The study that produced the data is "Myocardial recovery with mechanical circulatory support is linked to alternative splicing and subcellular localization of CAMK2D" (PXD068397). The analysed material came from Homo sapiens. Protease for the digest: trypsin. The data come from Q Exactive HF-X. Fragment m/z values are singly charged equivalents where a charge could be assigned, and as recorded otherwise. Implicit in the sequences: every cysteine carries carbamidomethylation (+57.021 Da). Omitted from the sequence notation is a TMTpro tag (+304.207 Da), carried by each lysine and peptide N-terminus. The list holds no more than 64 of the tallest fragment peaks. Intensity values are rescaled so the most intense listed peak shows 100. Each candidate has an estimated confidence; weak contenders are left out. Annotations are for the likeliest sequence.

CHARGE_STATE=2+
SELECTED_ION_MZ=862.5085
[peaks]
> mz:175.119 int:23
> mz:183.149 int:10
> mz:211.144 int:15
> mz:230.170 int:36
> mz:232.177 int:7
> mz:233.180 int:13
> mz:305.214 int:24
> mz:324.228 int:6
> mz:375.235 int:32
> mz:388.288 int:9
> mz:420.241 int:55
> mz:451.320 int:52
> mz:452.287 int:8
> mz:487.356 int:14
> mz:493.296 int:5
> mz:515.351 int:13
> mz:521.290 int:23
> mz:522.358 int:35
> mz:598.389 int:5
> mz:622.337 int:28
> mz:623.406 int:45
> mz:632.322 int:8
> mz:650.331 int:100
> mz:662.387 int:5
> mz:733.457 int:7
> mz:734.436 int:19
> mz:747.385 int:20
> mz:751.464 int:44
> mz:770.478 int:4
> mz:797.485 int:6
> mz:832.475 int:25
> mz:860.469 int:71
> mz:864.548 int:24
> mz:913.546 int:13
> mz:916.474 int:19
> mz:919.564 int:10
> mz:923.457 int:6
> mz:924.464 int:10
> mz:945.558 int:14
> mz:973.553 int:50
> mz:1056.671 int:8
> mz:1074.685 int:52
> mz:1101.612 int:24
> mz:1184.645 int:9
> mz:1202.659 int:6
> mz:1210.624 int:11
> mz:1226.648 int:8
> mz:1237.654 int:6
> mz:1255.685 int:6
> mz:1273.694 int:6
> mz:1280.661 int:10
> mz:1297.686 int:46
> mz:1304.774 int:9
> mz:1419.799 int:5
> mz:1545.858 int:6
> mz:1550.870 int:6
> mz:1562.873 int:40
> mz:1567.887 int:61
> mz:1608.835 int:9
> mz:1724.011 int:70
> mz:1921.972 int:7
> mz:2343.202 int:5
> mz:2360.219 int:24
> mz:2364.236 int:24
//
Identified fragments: b3 650.33 | b5 860.47 | precursor 1724.01 | b1 420.24 | y7 1074.69 | y1 451.32 | b6 973.55 | y3 623.41 | y4 751.46 | y2 522.36 | a3 622.34 | a5 832.48 | b7 1101.61 | cleaved tag 305.21 | y5 864.55 | b2 521.29 | b4 747.39 | y4-NH3 734.44 | int. PL 211.14 | a6 945.56 | int. PL-CO 183.15 | y9 1304.77 | b8-H2O 1184.65 | b3-H2O 632.32 | int. PLIQ 452.29 | y7-H2O 1056.67 | y4-H2O 733.46 | b8 1202.66 | b9-H2O 1255.69 | int. PLI 324.23 | b9 1273.69 | a2 493.30
Top hit: DTEPLIQTAK - very strong
Modifications: only the fixed ones | Theoretical neutral mass: 1723.0013 Da | Precursor mass error: +0.7 ppm | Share of listed intensity explained: 64% | Source protein: T-complex protein 1 subunit epsilon (CCT5, P48643) | Protein's organism: Homo sapiens | Order not fixed by the main ion series: none